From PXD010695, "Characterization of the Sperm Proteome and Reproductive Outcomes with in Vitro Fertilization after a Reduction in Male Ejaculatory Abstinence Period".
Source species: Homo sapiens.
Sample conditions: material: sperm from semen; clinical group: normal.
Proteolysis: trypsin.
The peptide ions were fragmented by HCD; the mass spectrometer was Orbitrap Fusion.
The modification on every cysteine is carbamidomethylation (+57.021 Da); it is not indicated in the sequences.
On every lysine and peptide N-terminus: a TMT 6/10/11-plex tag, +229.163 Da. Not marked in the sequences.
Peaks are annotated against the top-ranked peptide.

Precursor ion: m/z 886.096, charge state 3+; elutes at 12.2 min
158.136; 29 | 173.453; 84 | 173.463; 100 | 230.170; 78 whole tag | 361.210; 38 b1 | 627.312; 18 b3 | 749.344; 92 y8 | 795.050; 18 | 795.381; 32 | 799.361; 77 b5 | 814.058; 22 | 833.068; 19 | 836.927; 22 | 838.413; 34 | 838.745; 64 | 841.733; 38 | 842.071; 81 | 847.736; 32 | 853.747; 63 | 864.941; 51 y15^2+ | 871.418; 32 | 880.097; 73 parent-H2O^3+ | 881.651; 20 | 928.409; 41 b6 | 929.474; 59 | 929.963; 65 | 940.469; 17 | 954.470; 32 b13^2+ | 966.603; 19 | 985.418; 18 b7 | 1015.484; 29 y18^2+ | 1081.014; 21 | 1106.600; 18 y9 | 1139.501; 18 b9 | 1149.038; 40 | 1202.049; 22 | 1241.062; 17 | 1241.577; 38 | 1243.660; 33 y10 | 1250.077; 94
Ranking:
1) MHEGDEGPGHHHKPGLGEGTP plus a sodium ion in place of a proton (+21.982 Da), site not determined	about even
Neutral mass: 2655.266 Da